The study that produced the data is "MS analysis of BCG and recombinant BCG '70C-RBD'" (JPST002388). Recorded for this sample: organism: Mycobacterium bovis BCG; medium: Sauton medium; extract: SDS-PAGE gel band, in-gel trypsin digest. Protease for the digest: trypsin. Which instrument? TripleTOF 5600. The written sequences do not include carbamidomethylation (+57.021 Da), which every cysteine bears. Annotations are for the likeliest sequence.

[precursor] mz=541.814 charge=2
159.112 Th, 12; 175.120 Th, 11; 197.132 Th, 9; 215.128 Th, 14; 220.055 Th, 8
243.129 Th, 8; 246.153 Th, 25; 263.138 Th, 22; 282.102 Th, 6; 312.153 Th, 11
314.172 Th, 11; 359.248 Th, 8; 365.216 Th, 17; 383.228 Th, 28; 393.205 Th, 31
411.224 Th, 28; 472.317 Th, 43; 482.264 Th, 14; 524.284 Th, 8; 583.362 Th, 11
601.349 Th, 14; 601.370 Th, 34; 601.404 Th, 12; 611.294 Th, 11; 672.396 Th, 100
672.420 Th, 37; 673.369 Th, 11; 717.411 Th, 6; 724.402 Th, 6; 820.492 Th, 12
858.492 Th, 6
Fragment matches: y_1 = 175.12, y_2 = 246.15, y_4 = 472.32, y_5 = 601.37, y_6 = 672.40, y_8 = 858.49, b_3 = 312.15, b_4 = 411.22, b_5 = 482.26, b_6 = 611.29, b_7 = 724.40, y_5-H2O = 583.36, b_4-H2O = 393.21, a_2 = 197.13, a_4 = 383.23
Rank 1: [Gln->pyro-Glu]-QISVAELLAR
Confidence in the match: 99%
Calculated mass: 1081.6132 Da
Bond coverage: 8 of 9
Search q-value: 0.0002
Measured neutral mass: 1081.613 Da